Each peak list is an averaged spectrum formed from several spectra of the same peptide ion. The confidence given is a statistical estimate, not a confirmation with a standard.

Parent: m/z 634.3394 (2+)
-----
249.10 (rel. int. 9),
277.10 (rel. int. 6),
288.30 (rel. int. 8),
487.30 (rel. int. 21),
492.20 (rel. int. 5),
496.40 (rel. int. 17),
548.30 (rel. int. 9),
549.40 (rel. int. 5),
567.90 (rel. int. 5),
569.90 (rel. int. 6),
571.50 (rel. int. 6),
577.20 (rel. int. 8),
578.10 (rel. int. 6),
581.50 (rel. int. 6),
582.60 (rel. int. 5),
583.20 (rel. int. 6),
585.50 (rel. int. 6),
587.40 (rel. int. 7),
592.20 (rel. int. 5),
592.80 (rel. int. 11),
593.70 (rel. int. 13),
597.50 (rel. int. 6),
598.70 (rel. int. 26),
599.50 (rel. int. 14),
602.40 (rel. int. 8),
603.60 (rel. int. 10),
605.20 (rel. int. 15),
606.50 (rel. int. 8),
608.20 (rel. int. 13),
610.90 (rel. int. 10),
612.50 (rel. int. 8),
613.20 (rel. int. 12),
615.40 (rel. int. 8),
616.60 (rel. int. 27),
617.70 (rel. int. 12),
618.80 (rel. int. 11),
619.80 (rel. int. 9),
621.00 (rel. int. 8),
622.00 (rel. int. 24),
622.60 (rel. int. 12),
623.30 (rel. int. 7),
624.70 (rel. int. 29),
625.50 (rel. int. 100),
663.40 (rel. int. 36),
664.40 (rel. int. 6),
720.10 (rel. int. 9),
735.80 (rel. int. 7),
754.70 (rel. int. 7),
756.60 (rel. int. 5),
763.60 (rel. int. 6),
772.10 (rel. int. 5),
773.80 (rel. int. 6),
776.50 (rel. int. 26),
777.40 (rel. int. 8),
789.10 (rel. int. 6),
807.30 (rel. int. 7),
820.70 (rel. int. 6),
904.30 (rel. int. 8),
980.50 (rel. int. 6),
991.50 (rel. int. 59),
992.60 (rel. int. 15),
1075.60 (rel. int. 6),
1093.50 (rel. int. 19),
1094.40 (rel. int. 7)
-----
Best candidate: LYSQIDM[Oxidation]LLR [firm, 99%]
Theoretical neutral mass: 1266.6642 Da
Share of listed intensity explained: 46%
Bond coverage: 7 of 9
Protein: Mitochondrial ornithine transporter 1 (ort1, O59674)
Location: 130-139
Residues the ladder does not order: L1-Y2, M7-L8
What each peak is: precursor-H2O(2+) at 625.50; y8 at 991.50; y5 at 663.40; y6 at 776.50; b9 at 1093.50; y8(2+) at 496.40; b5 at 605.20; y8 M+1 at 992.60; y4 at 548.30; a2 at 249.10; y7 at 904.30; y2 at 288.30; y6 M+1 at 777.40; b9 M+1 at 1094.40; b5-H2O at 587.40; b2 at 277.10; y5 M+1 at 664.40; b9-H2O at 1075.60; b8 at 980.50; b4 at 492.20

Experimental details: The specimen is from Schizosaccharomyces pombe. Fragmentation technique: CID. MS2 resolution: low (0.5 m/z tolerance).